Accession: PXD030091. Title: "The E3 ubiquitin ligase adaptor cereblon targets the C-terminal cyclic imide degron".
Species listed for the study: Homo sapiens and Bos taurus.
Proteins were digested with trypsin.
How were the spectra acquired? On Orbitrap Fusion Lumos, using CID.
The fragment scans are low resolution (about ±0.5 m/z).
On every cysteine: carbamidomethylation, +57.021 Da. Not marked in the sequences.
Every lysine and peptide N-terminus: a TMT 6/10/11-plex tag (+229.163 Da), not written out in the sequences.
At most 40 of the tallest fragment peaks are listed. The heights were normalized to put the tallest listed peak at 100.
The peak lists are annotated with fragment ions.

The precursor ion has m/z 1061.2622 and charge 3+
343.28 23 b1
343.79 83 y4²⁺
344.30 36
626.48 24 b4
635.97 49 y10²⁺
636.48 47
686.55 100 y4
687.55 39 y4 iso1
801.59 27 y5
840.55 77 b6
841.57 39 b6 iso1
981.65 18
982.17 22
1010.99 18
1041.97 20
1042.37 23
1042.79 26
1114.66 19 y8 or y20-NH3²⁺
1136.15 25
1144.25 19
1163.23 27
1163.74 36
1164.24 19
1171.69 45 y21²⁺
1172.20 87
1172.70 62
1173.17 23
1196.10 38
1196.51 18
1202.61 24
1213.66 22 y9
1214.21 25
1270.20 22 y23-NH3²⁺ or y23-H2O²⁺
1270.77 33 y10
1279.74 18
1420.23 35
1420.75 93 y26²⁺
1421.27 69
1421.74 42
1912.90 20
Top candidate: IPADVDPLAITSSLSSDGVLTVN(+0.98)GPRK (strong)
Modifications: deamidation on N23 | Chemical formula: C134[13C]8H239N33[15N]2O46 | Theoretical neutral mass: 3180.7648 Da | Precursor error: +0.0 ppm | Share of listed intensity explained: 47% | Bond coverage: 7 of 26 | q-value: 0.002 | Species: Bos taurus | Neutral mass: 3180.765 Da | Order not shown by the fragments: P2-D4, V5-D6, P7-D17, V19-V22, G24-K27